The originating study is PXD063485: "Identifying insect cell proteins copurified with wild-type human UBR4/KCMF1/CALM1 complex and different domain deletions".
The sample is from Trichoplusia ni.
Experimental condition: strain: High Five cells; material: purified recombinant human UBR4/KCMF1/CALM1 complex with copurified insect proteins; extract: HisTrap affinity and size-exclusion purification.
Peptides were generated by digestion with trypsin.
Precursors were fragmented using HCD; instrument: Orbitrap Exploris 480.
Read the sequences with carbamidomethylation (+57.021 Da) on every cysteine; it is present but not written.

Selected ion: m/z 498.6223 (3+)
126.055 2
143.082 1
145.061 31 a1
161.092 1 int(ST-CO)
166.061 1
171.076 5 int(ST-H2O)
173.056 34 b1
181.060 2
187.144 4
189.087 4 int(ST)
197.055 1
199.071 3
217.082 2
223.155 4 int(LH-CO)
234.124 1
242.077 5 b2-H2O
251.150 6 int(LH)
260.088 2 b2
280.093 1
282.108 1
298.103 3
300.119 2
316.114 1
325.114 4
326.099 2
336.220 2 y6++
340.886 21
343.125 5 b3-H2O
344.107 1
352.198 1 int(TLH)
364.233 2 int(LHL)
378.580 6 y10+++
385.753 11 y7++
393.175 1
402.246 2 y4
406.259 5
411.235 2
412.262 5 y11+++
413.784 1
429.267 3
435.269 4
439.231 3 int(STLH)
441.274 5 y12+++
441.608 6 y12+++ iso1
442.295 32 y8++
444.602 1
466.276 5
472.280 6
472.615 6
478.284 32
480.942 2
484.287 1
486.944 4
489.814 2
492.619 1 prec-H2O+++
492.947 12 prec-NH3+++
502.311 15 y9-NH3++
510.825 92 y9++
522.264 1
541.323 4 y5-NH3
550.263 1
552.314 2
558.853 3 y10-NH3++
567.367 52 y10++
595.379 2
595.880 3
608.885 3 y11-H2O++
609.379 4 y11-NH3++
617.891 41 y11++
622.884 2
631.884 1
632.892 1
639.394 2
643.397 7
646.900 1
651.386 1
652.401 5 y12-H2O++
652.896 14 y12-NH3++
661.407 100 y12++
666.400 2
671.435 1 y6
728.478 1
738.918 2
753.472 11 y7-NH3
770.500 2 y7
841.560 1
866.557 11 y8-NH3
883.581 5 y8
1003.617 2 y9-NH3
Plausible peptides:
1. [+43.0058]-ESTLHLVLRLRGG [fairly confident]
Mods: carbamylation on the N-terminus
Intensity explained: 77%
Backbone bonds with an ion: 8 of 12
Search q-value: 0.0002
Precursor neutral mass: 1492.845 Da
Residues the ladder does not order: L8-R9, L10-G13